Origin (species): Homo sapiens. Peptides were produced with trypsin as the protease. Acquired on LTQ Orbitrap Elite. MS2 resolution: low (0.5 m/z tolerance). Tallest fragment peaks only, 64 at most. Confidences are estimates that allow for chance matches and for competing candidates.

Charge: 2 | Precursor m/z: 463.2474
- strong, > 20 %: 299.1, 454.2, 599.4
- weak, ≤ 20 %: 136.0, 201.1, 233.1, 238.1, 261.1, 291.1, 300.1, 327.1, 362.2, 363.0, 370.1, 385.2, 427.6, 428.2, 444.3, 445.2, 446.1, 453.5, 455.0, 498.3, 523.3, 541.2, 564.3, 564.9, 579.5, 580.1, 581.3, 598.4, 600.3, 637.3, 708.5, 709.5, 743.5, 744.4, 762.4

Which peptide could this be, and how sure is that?
1. YYTLFGR[Label:13C(6)] 99%

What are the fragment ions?
y2 = 238.1, y3 = 385.2, y4 = 498.3, y5 = 599.4, b2 = 327.1, b3 = 428.2, b4 = 541.2, b4-H2O = 523.3, a2 = 299.1, precursor-H2O++ = 454.2, y5 iso1 = 600.3

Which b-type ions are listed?
b2, b3 and b4.

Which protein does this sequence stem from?
Bifunctional glutamate/proline--tRNA ligase (EPRS1, P07814), residues 1504 to 1510.

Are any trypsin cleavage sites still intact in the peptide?
Zero missed sites.